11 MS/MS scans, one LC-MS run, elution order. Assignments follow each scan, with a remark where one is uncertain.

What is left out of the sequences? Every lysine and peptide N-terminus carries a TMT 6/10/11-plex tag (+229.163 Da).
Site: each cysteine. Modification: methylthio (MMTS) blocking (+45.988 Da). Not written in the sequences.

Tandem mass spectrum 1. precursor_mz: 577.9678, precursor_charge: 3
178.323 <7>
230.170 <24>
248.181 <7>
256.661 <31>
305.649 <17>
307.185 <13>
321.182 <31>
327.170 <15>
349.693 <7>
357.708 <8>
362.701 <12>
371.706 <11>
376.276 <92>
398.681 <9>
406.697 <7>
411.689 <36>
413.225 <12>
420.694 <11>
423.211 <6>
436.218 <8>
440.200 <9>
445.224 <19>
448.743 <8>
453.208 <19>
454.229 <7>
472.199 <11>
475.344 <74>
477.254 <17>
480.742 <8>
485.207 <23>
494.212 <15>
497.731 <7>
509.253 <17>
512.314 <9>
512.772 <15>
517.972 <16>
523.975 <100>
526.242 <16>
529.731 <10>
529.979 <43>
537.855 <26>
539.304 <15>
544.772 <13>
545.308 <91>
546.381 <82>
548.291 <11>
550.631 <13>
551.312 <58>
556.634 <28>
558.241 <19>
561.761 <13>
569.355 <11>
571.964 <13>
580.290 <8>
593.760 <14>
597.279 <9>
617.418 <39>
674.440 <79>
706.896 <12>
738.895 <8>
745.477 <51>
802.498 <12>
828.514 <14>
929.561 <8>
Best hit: RGS[Phospho]ETM[Oxidation]AGAAVK
P(correct): 99%
PTMs: phosphorylation on S3 and oxidation on M6; Theoretical neutral mass: 1730.8792 Da; Error: +1.4 ppm; Protein's organism: Mus musculus
Peak labels: {"tag ion": 230.170, "b3-H3PO4^2": 256.661, "b3^2": 305.649, "b4-H3PO4^2": 321.182, "b5-H3PO4^2": 371.706, "y1": 376.276, "b5-H2O^2": 411.689, "b5^2": 420.694, "b6-H3PO4^2": 445.224, "y2": 475.344, "b7-H3PO4^2": 480.742, "b6-H2O^2": 485.207, "b6^2": 494.212, "b8-H3PO4^2": 509.253, "b3-H3PO4": 512.314, "b7^2": 529.731, "b9-H3PO4^2": 544.772, "prec-H3PO4^3": 545.308, "y3": 546.381, "prec-CH4SO^3": 556.634, "b8^2": 558.241, "prec-H2O^3": 571.964, "b10-H3PO4^2": 580.290, "b9^2": 593.760, "y4": 617.418, "y5": 674.440, "y6": 745.477, "y7-CH4SO": 828.514, "y8-CH4SO": 929.561}

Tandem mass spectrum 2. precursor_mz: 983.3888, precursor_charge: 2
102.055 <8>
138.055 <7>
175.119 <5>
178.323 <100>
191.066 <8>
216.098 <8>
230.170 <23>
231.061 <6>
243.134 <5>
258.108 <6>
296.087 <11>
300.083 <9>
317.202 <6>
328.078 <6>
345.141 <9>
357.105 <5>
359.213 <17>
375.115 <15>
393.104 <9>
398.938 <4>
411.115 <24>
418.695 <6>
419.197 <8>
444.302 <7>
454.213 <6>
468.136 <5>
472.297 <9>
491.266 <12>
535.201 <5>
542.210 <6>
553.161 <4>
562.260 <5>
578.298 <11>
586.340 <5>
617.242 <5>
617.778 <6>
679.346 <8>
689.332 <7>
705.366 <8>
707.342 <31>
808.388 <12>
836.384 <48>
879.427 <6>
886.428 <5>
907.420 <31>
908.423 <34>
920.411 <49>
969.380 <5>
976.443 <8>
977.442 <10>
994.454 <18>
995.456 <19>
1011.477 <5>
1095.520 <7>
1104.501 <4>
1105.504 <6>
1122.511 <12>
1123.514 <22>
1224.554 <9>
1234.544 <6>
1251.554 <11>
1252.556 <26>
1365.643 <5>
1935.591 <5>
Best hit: SSSSEEASQELES[Phospho]DDG
P(correct): 99%
PTMs: phosphorylation on S13; Theoretical neutral mass: 1964.7575 Da; Error: +2.8 ppm; Protein's organism: Mus musculus
Peak labels: {"immonium E": 102.055, "y2": 191.066, "tag ion": 230.170, "b1": 317.202, "internal SQE": 345.141, "y4-H3PO4": 375.115, "b3": 491.266, "b4": 578.298, "y6-H3PO4": 617.242, "a5": 679.346, "b5-H2O": 689.332, "b5": 707.342, "a6": 808.388, "b6": 836.384, "a7": 879.427, "b7": 907.420, "b7 13C": 908.423, "b8-H2O": 976.443, "b8": 994.454, "b8 13C": 995.456, "b9-H2O": 1104.501, "b9-H2O 13C": 1105.504, "b9": 1122.511, "b10": 1251.554}

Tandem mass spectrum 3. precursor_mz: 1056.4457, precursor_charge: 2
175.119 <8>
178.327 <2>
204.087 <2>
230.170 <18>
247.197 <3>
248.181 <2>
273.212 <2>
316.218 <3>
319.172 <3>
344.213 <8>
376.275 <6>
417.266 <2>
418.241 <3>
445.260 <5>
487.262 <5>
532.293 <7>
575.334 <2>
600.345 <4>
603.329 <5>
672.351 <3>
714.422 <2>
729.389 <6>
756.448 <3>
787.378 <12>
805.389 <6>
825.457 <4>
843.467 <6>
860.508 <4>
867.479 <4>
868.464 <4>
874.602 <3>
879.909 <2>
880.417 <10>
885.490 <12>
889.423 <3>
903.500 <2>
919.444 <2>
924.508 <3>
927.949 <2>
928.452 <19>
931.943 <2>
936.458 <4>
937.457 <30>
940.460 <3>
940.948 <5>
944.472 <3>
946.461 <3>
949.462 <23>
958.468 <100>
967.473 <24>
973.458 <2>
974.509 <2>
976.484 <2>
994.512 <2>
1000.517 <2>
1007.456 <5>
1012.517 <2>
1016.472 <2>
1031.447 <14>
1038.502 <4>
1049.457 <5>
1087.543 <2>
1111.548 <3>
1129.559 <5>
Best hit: NTSAS[Phospho]DEDERLS[Phospho]VGSR
P(correct): 98%
PTMs: phosphorylation on S5 and phosphorylation on S12; Theoretical neutral mass: 2110.8772 Da; Error: -0.2 ppm
Peak labels: {"y1": 175.119, "tag ion": 230.170, "a1": 316.218, "y3": 319.172, "b1": 344.213, "a2": 417.266, "y4": 418.241, "b2": 445.260, "y5-H3PO4": 487.262, "b3": 532.293, "a4": 575.334, "y6-H3PO4": 600.345, "b4": 603.329, "b5-H3PO4": 672.351, "y7-H3PO4": 756.448, "b6-H3PO4": 787.378, "y8-H3PO4": 885.490, "y9-H3PO4": 1000.517, "prec-H3PO4^2": 1007.456, "b8-H3PO4": 1031.447, "y10-H3PO4": 1129.559}

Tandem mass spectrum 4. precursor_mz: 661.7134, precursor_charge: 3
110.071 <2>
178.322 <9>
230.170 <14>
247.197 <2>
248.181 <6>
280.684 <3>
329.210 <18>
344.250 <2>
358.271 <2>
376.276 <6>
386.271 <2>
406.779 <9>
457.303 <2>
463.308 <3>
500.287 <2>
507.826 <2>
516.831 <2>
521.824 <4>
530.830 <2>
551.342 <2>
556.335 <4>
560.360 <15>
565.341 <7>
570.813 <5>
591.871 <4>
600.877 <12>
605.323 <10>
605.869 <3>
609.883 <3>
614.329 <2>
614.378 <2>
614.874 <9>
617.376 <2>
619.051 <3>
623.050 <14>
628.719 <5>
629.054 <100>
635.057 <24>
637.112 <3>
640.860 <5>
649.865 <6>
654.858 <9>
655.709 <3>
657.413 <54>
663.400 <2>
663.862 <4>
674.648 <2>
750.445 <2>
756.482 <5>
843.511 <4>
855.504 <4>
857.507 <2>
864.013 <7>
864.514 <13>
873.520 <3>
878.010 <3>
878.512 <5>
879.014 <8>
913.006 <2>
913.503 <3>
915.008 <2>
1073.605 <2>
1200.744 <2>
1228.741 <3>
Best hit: RKS[Phospho]TESVPPSK
P(correct): 99%
PTMs: phosphorylation on S3; Theoretical neutral mass: 1982.1170 Da; Error: +0.7 ppm; Protein's organism: Mus musculus
Peak labels: {"tag ion": 230.170, "y3^2": 280.684, "y4^2": 329.210, "y1": 376.276, "b1": 386.271, "b3-H3PO4^2": 406.779, "b4-H3PO4^2": 457.303, "y2": 463.308, "b5-H3PO4^2": 521.824, "y3": 560.360, "b6-H3PO4^2": 565.341, "b5^2": 570.813, "b6-H2O^2": 605.323, "b6^2": 614.329, "b7-H3PO4^2": 614.874, "prec-H3PO4^3": 629.054, "b7-H2O^2": 654.858, "prec-H2O^3": 655.709, "y4": 657.413, "b8-H3PO4^2": 663.400, "b7^2": 663.862, "y10-H3PO4^2": 750.445, "y5": 756.482, "y6": 843.511, "y8": 1073.605, "b7-H3PO4": 1228.741}

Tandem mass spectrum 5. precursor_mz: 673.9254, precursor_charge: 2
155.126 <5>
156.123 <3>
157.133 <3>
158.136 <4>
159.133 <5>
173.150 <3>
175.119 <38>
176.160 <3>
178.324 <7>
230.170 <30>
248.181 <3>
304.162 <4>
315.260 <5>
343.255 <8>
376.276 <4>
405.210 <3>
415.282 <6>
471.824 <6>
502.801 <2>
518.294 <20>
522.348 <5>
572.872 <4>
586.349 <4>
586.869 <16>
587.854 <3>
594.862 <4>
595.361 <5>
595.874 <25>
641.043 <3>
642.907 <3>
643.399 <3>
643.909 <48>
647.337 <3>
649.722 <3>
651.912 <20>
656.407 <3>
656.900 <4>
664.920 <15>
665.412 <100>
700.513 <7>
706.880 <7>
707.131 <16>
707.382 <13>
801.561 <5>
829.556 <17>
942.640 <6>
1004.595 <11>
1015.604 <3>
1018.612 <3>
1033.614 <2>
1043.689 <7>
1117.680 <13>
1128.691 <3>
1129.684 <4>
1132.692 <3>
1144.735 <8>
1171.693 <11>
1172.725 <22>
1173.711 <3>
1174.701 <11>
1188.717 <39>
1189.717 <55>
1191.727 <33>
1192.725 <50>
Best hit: IKELTER
P(correct): 99%
PTMs: only the fixed ones; Theoretical neutral mass: 1345.8335 Da; Error: +2.0 ppm; Protein's organism: Mus musculus
Peak labels: {"y1": 175.119, "tag ion": 230.170, "y2": 304.162, "a1": 315.260, "b1": 343.255, "y3": 405.210, "b4^2": 471.824, "y6^2": 502.801, "y4": 518.294, "b5^2": 522.348, "b6^2": 586.869, "y5": 647.337, "prec-H2O^2": 664.920, "prec-NH3^2": 665.412, "b2": 700.513, "a3": 801.561, "b3": 829.556, "b4": 942.640, "y6": 1004.595, "b5": 1043.689, "a6": 1144.735, "b6": 1172.725}

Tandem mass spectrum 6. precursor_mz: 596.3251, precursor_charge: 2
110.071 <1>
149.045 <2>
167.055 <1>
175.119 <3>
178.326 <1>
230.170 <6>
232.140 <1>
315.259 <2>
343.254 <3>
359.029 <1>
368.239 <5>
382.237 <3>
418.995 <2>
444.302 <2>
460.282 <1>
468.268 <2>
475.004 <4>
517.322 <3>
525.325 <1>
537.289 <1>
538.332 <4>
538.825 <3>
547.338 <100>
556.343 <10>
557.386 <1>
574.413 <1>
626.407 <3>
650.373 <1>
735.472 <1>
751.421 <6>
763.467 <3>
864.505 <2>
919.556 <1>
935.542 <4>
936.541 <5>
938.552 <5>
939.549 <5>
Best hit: ITIS[Phospho]HVGR
P(correct): 99%
PTMs: phosphorylation on S4; Theoretical neutral mass: 1190.6376 Da; Error: -1.6 ppm; Protein's organism: Mus musculus
Peak labels: {"immonium H": 110.071, "y1": 175.119, "tag ion": 230.170, "y2": 232.140, "a1": 315.259, "b1": 343.254, "b5-H3PO4^2": 382.237, "b2": 444.302, "b7-H3PO4^2": 460.282, "y4": 468.268, "y5-H3PO4": 537.289, "prec-H3PO4^2": 547.338, "b3": 557.386, "b4-H3PO4": 626.407, "y6-H3PO4": 650.373, "y7-H3PO4": 751.421, "b5-H3PO4": 763.467, "b7-H3PO4": 919.556}

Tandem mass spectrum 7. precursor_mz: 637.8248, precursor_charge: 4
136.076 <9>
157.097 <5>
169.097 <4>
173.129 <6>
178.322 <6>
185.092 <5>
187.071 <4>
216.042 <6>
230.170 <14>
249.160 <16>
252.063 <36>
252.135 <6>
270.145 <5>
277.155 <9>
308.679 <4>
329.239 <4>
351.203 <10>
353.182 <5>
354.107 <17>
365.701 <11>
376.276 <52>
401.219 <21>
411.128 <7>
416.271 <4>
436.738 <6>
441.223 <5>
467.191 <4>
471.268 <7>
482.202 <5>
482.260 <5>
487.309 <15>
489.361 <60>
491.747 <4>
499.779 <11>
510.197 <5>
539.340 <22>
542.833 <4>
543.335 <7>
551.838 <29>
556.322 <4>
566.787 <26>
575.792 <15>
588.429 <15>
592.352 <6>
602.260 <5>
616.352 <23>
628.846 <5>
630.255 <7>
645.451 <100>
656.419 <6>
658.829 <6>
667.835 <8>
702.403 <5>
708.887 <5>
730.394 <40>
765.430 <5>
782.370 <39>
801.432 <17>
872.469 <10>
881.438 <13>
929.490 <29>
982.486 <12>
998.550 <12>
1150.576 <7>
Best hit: VSAENAAGVGEPSPATVY[Phospho]YK
P(correct): 98%
PTMs: phosphorylation on Y18; Theoretical neutral mass: 2547.2664 Da; Error: +1.5 ppm; Protein's organism: Mus musculus
Peak labels: {"immonium Y": 136.076, "internal GV": 157.097, "internal PA": 169.097, "internal PS": 185.092, "internal GE": 187.071, "immonium Y(ph)": 216.042, "tag ion": 230.170, "internal PAT-H2O": 252.135, "internal PAT": 270.145, "b1": 329.239, "internal PSPA": 353.182, "y1": 376.276, "b2": 416.271, "y4^2": 441.223, "b3": 487.309, "y5^2": 491.747, "y2": 539.340, "y7-H2O^2": 566.787, "y7^2": 575.792, "b4": 616.352, "y9-H2O^2": 658.829, "y9^2": 667.835, "a5": 702.403, "b5": 730.394, "y3": 782.370, "b6": 801.432, "b7": 872.469, "y4": 881.438, "b8": 929.490, "y5": 982.486, "y7": 1150.576}

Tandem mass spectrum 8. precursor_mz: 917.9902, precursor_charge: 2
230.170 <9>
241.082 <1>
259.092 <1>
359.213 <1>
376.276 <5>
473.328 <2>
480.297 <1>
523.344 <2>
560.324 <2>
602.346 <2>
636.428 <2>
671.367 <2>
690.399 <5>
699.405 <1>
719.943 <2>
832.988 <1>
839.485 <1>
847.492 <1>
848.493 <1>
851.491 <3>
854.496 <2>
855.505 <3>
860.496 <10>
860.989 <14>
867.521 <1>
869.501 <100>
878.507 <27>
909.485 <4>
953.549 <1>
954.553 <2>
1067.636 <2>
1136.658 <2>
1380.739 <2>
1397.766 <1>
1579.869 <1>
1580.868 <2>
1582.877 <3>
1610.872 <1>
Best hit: ESRS[Phospho]LSTELFK
P(correct): 40%
Lower-ranked matches: ESRS[Phospho]LSTEIFK [40%]
Peak labels (top candidate): {"tag ion": 230.170, "b1": 359.213, "y1": 376.276, "y2": 523.344, "b3": 602.346, "y3": 636.428, "b4-H3PO4": 671.367, "y6": 953.549}

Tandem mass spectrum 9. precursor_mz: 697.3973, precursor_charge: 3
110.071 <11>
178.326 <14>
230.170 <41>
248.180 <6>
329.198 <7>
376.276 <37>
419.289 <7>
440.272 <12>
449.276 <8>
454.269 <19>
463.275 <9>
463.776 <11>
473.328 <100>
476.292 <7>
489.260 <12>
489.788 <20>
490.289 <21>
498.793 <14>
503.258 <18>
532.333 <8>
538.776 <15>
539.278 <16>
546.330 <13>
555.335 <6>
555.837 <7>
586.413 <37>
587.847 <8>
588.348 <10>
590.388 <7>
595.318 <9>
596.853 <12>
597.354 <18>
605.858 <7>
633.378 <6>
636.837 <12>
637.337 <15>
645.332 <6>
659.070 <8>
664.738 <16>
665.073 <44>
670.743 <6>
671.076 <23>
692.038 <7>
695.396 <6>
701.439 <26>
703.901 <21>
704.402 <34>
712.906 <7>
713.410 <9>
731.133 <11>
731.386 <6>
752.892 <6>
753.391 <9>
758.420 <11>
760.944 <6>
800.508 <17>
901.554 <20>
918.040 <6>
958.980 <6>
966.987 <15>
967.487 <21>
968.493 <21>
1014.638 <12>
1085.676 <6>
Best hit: T[Phospho]RTSLHALTVDLPK
P(correct): 65%
Lower-ranked matches: TRTS[Phospho]LHALTVDLPK [20%]; TRT[Phospho]SLHALTVDLPK [10%]
Protein's organism: Mus musculus
Peak labels (top candidate): {"immonium H": 110.071, "tag ion": 230.170, "b4-H3PO4^2": 329.198, "y1": 376.276, "b6-H3PO4^2": 454.269, "y2": 473.328, "b7-H3PO4^2": 489.788, "b7-H3PO4^2 13C": 490.289, "b6^2": 503.258, "b7^2": 538.776, "b7^2 13C": 539.278, "b8-H3PO4^2": 546.330, "y3": 586.413, "b8^2": 595.318, "b9-H3PO4^2": 596.853, "b9-H3PO4^2 13C": 597.354, "b9-H2O^2": 636.837, "b9-H2O^2 13C": 637.337, "prec-H3PO4^3": 664.738, "y4": 701.439, "b11-H3PO4^2": 703.901, "b11-H3PO4^2 13C": 704.402, "b11^2": 752.892, "b11^2 13C": 753.391, "y5": 800.508, "y6": 901.554, "y7": 1014.638, "y8": 1085.676}

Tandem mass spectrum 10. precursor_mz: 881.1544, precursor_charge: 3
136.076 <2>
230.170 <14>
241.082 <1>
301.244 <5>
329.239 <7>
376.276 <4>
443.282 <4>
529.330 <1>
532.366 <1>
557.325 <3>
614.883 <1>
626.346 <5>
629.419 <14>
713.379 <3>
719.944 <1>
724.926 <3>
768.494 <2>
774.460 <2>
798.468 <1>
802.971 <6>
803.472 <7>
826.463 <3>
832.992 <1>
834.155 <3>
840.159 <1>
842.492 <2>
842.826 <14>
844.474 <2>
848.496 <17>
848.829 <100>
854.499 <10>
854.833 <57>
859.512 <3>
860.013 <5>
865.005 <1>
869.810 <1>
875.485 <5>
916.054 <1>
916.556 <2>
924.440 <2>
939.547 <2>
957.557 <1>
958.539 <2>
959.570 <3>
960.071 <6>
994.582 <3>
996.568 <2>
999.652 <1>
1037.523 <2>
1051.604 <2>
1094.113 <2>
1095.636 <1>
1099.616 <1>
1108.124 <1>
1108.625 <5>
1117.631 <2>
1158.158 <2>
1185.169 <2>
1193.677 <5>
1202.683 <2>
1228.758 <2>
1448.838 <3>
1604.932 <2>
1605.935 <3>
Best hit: VNNS[Phospho]SLIGVGYTQTLRPGVK
P(correct): 95%
PTMs: phosphorylation on S4; Theoretical neutral mass: 2640.4406 Da; Error: +0.3 ppm; Protein's organism: Mus musculus
Peak labels: {"immonium Y": 136.076, "tag ion": 230.170, "a1": 301.244, "b1": 329.239, "y1": 376.276, "b2": 443.282, "a3": 529.330, "y3": 532.366, "b3": 557.325, "y9^2": 614.883, "b4-H3PO4": 626.346, "y4": 629.419, "b5-H3PO4": 713.379, "y11^2": 724.926, "y5-NH3": 768.494, "y12^2": 774.460, "y13^2": 802.971, "y13^2 13C": 803.472, "b6-H3PO4": 826.463, "prec-H3PO4^3": 848.496, "y14^2": 859.512, "y14^2 13C": 860.013, "prec-NH3^3": 875.485, "y15^2": 916.054, "y15^2 13C": 916.556, "b6": 924.440, "b7-H3PO4": 939.547, "y16^2": 959.570, "y16^2 13C": 960.071, "b8-H3PO4": 996.568, "y7": 999.652, "b7": 1037.523, "b9-H3PO4": 1095.636, "y19-H3PO4^2": 1108.124, "y9": 1228.758, "y11": 1448.838, "y13": 1604.932, "y13 13C": 1605.935}

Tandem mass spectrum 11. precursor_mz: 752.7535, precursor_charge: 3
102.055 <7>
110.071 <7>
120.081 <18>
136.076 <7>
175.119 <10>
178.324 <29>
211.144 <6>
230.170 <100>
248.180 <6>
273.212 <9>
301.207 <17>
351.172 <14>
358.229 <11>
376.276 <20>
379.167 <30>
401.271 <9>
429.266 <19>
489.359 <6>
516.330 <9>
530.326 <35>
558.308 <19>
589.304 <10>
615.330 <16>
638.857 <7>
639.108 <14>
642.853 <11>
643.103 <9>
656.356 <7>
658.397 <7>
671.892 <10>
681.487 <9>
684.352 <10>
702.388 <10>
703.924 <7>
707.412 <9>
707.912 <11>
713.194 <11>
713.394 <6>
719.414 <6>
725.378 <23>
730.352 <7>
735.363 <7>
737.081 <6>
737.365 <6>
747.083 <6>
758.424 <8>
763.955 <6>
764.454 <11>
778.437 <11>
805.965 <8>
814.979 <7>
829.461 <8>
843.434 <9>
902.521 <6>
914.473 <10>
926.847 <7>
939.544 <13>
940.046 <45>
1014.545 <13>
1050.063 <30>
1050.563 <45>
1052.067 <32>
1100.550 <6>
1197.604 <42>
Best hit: CPLLKPWALTFSYGR
P(correct): 99%
PTMs: only the fixed ones; Theoretical neutral mass: 2255.2365 Da; Error: +1.0 ppm
Peak labels: {"immonium F": 120.081, "immonium Y": 136.076, "y1": 175.119, "tag ion": 230.170, "a1": 351.172, "b1": 379.167, "b5^2": 530.326, "b3": 589.304, "b7^2": 671.892, "internal PLLK": 681.487, "b4": 702.388, "b8^2": 707.412, "b8^2 13C": 707.912, "y6": 730.352, "prec-NH3^3": 747.083, "b9^2": 763.955, "b10-NH3^2": 805.965, "y7": 843.434, "y8": 914.473, "y14^2": 939.544, "y9": 1100.550, "y10": 1197.604}

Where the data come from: The origin of the sample is Mus musculus. Conditions of this sample: strain: C57BL/6J; material: quadriceps muscle; extract: TiO2 phosphopeptide enrichment (acetyl-lysine flow-through); sex: male; mixed groups: young, aged, aged + Corylin, pooled reference. The protein sample was treated with trypsin for digestion. The instrument in this experiment was Orbitrap Fusion Lumos.